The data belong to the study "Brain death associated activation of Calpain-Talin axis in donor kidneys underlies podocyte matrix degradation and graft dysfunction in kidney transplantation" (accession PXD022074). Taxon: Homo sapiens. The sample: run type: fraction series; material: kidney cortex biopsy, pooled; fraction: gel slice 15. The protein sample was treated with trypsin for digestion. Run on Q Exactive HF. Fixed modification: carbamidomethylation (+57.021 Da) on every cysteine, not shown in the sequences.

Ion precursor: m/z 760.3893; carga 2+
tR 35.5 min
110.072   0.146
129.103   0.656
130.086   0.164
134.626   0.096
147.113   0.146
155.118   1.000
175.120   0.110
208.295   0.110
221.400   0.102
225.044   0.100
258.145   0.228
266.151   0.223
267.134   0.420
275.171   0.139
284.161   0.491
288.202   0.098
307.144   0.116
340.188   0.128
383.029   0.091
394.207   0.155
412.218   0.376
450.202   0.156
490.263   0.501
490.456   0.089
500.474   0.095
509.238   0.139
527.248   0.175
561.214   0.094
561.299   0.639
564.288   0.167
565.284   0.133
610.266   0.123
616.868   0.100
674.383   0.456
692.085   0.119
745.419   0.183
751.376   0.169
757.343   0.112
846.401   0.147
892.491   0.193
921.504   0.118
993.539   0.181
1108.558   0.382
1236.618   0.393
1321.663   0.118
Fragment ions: 129.10 y1-H2O+ | 561.30 y5+ | 490.26 y4+ | 284.16 b2+ | 674.38 y6+ | 267.13 b2-NH3+ | 1236.62 y11+ | 1108.56 y10+ | 412.22 b3+ | 258.15 y2-NH3+ | 266.15 b2-H2O+ | 892.49 y8+ | 745.42 y7+ | 993.54 y9+ | 527.25 b4+ | 130.09 y1-NH3+ | 394.21 b3-H2O+ | 846.40 b7+ | 147.11 y1+ | 509.24 b4-H2O+ | 275.17 y2+ | 757.34 b6-H2O+
Possible peptides:
* [Delta:H(2)C(2)]-EKQDTFALASQQK - probable, 90%
Theoretical neutral mass: 1518.7678 Da; Precursor error: -2.5 ppm; Bond coverage: 10 of 12; Species: Homo sapiens; Stretches of unproven order: E1-K2, S10-Q11